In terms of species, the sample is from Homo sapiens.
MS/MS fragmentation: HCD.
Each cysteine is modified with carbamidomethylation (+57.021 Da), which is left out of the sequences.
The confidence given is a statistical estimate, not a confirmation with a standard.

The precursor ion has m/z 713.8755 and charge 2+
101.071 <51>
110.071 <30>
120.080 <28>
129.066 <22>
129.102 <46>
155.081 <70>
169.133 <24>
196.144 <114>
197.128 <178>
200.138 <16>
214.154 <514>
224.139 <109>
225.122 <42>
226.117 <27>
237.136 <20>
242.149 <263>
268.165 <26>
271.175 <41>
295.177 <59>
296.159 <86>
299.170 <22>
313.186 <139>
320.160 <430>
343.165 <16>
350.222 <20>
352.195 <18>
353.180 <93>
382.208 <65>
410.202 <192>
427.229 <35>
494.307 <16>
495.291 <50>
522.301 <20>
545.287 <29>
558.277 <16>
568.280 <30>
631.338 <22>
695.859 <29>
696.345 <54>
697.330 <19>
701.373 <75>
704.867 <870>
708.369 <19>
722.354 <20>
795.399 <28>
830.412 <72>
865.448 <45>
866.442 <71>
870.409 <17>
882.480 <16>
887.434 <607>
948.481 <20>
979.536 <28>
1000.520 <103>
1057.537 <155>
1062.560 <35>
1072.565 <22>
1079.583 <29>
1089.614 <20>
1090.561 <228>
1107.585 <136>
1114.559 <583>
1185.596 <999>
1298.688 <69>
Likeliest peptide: QLAGGIGERPQPGF
Posterior probability: 0.99
Modifications: none; Chemical formula: C63H99N19O19; Calculated monoisotopic mass: 1425.7365 Da; Precursor mass error: -0.0 ppm; Explained intensity: 86%; Cleavages seen: 12 of 13; Source protein: Phosphoacetylglucosamine mutase (PGM3, O95394); Residues: 529-542; Organism: Homo sapiens; Stretches of unproven order: P12-G13
Matched peaks:
- 1185.596: y12
- 704.867: precursor-H2O 2+
- 887.434: y8
- 1114.559: y11
- 214.154: a2
- 320.160: y3
- 242.149: b2
- 1090.561: b11-NH3
- 410.202: b5-NH3
- 1057.537: y10
- 313.186: b3
- 1107.585: b11
- 224.139: b2-H2O
- 1000.520: y9
- 353.180: b4-NH3
- 296.159: b3-NH3
- 701.373: y6
- 830.412: y7
- 155.081: int(PG)
- 1298.688: y13
- 295.177: b3-H2O
- 101.071: a1
- 865.448: b9-NH3
- 225.122: b2-NH3
- 427.229: b5
- 545.287: b11-H2O 2+
- 979.536: b10
- 120.080: immonium F
- 226.117: int(PQ)
- 299.170: int(LAGG)
- 631.338: b13 2+
- 129.066: int(AG)
- 522.301: b6-H2O
- 708.369: b8-H2O
- 352.195: b4-H2O
- 870.409: y8-NH3
- 882.480: b9